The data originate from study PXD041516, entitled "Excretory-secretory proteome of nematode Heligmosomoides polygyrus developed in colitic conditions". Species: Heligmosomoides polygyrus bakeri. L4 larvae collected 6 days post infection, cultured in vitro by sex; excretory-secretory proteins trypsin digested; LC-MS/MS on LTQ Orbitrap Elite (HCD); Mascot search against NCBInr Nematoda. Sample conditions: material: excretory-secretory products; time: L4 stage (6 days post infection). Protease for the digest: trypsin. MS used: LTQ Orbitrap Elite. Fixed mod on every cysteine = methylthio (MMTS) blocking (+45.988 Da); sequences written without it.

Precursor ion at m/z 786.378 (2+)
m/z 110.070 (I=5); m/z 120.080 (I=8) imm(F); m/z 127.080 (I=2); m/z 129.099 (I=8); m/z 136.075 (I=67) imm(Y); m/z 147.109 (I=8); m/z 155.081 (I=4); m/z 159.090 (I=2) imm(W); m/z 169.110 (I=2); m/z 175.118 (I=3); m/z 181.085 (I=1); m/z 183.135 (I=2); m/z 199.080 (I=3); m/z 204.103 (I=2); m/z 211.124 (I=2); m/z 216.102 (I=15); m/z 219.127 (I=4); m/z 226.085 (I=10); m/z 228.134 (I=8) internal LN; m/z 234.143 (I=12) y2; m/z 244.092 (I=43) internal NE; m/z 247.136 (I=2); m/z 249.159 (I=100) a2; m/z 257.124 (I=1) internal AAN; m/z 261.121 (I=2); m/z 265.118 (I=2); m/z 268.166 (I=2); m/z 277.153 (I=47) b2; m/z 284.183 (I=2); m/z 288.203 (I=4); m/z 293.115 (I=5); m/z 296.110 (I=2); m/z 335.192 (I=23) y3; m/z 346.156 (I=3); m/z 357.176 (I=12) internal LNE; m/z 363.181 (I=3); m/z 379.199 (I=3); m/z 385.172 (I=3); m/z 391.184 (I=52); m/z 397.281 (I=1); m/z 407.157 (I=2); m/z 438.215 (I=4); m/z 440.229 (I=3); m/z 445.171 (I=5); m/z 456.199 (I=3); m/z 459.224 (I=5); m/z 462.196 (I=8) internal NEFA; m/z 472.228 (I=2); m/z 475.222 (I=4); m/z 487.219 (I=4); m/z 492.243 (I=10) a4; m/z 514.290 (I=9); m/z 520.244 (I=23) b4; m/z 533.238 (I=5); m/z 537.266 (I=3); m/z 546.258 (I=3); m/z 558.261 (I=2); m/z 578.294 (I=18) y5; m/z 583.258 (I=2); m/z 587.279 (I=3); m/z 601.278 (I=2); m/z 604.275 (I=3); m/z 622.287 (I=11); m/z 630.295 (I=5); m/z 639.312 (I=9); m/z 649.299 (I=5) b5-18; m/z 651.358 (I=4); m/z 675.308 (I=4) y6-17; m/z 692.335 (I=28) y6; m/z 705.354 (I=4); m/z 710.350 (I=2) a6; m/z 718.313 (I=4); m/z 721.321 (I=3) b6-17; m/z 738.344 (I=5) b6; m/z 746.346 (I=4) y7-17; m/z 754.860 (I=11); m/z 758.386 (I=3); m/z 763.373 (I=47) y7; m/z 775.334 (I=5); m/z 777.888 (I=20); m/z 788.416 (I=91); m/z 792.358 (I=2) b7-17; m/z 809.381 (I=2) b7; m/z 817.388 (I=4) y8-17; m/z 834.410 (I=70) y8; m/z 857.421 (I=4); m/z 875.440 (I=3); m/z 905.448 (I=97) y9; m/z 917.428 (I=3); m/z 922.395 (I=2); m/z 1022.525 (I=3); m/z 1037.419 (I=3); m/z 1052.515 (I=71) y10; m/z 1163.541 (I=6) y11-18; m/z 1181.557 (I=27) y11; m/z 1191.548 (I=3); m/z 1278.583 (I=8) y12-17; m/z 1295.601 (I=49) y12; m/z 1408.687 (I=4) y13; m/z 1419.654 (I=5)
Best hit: YLNEFAAANGWTSK
Confidence: confident, 99%
Lower-ranked matches: none found
Modifications: none
Molecular formula: C72H102N18O22
Matched intensity: 66%
Cleavages seen: 11 of 13
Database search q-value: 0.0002
Protein match: Glyco_trans_2-like domain-containing protein (HPBE_LOCUS19325, A0A183GB74)
Organism: Heligmosomoides polygyrus
Precursor neutral mass: 1570.741 Da